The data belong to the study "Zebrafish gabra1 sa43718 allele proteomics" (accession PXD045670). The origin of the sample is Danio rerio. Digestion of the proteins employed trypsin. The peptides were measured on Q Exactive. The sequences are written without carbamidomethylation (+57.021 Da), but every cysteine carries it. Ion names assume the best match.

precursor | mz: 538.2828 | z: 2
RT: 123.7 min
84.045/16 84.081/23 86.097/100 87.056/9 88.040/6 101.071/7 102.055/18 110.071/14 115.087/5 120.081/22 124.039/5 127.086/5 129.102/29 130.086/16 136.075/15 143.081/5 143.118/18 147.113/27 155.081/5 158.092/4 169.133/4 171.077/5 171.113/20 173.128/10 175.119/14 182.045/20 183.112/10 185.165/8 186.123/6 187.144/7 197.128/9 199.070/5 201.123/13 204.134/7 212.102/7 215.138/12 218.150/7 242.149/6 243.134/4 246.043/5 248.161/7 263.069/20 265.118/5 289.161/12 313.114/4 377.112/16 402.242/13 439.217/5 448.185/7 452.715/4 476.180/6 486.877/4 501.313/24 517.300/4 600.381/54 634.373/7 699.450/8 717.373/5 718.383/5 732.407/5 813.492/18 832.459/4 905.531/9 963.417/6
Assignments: y1+ (175.119) | y3+ (289.161) | y4+ (402.242) | y5+ (501.313) | y6+ (600.381) | y7+ (699.450) | y8+ (813.492) | b2+ (263.069) | b3+ (377.112) | b4+ (476.180) | y1-NH3+ (158.092) | b2-CH4SO+ (199.070) | b3-CH4SO+ (313.114) | a1+ (88.040) | a4+ (448.185) | imm. L/I (86.097) | imm. N (87.056)
Likeliest peptide: DM(ox)NVVVIGGR
Chance of being right: 99%
Runners-up: none in contention
Precursor error: +1.7 ppm | Backbone bonds with an ion: 7 of 9 | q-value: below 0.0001